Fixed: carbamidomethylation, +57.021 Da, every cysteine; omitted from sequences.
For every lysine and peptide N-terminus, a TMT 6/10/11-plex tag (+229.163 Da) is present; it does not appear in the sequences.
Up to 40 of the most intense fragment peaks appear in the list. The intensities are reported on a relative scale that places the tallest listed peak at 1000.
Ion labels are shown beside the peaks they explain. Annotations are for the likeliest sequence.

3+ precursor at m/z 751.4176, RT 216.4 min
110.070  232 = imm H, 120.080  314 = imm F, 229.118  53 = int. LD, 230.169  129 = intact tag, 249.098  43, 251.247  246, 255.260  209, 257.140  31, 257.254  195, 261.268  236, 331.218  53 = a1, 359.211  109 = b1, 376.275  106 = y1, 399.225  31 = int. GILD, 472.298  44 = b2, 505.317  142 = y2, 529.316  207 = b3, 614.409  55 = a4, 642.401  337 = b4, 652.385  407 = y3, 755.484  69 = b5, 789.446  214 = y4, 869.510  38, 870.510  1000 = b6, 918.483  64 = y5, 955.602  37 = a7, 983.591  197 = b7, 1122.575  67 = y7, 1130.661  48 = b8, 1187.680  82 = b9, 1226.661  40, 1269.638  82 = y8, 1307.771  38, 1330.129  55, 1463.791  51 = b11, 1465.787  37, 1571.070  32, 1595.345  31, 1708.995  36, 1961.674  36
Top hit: EIGILDIFGFEHFEK [firm]
PTMs: only the fixed ones | Formula: C102[13C]8H164N20[15N]2O28 | Calculated monoisotopic mass: 2251.2295 Da | Share of listed intensity explained: 76% | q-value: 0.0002 | Observed mass: 2251.231 Da | Residues the ladder does not order: none

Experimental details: Sample from Mytilus galloprovincialis. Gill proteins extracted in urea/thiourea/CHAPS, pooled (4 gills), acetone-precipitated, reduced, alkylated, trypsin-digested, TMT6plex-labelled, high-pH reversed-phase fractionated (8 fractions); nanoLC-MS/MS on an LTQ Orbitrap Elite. Recorded for this sample: run type: fraction series; material: gills; mixed conditions: control, solvent control (acetone) and TDCPP 10 µg/L at 7 and 28 days; extract: high pH reversed-phase peptide fraction; fraction: fraction 6. Cleaved with trypsin. The experiment used LTQ Orbitrap Elite as its mass spectrometer.